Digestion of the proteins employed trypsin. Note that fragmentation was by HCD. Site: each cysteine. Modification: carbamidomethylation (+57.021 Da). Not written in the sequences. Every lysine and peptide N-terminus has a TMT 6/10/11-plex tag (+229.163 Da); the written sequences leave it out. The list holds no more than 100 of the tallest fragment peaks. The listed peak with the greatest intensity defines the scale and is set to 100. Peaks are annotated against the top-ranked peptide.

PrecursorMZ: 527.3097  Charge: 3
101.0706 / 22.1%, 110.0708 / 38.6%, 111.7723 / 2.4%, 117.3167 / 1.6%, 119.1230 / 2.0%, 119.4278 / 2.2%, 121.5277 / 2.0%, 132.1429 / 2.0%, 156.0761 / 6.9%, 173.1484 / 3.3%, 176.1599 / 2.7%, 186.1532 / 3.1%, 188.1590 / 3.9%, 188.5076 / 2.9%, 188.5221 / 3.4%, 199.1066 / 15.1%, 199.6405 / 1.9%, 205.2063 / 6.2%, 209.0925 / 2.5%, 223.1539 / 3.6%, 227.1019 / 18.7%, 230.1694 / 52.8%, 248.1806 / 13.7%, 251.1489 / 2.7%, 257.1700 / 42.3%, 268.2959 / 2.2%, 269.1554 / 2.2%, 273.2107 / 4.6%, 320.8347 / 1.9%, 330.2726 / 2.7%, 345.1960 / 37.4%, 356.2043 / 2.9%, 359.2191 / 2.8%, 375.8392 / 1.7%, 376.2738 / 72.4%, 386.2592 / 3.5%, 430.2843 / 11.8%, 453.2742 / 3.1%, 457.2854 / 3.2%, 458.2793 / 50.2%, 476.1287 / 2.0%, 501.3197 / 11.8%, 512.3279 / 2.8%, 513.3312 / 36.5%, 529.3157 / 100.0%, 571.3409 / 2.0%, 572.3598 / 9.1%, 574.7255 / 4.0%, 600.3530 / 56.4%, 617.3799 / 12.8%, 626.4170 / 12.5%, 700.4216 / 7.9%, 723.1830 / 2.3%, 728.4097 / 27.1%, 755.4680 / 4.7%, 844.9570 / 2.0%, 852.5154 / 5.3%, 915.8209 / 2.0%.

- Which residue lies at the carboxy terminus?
  Lysine, symbol K.

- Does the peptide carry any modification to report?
  Modifications to report: none.

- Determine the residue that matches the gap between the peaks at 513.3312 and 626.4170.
  The gap amounts to 113.0858; the matching residue is leucine or isoleucine (L/I) at residue mass 113.0841.

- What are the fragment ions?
  376.2738,y1
513.3312,y2
257.1700,y2(2+)
626.4170,y3
852.5154,y5
345.1960,b1
458.2793,b2
529.3157,b3
600.3530,b4
728.4097,b5
430.2843,a2
501.3197,a3
572.3598,a4
700.4216,a5
199.1066,PE-CO internal
209.0925,PE-H2O internal
223.1539,LH-CO internal
227.1019,PE internal
251.1489,LH internal
101.0706,imm. Q
110.0708,imm. H
230.1694,whole tag

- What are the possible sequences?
  DLAAQPELHK
Estimated probability: 99%
Other possibilities: -